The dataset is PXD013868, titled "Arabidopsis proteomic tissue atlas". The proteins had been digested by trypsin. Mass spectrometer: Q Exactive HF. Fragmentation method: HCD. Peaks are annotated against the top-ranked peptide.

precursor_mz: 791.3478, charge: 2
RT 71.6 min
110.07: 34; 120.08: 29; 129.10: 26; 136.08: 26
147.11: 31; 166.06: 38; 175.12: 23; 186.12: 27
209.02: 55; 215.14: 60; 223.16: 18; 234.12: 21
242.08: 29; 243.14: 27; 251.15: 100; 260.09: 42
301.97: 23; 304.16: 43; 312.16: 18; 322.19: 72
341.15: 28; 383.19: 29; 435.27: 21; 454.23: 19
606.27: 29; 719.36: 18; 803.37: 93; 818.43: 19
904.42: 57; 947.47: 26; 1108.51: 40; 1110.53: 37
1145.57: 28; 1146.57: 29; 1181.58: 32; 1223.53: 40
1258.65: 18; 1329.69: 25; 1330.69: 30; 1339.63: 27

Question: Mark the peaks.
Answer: 175.12 -> y1, 304.16 -> y2, 803.37 -> y7, 904.42 -> y8, 1108.51 -> y10, 1223.53 -> y11, 260.09 -> b3, 242.08 -> b3-H2O, 341.15 -> b4-H2O, 120.08 -> immonium F

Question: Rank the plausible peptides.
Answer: DGSVDGFTPMGVDER (confidence 0.99)
Apparently also in the isolation window: EISAAYEVLSDEQK/2 at m/z 791.39, with 147.11 -> y1, 243.14 -> b2, 606.27 -> y5, 719.36 -> y6, 818.43 -> y7, 947.47 -> y8, 1110.53 -> y9, 1339.63 -> y12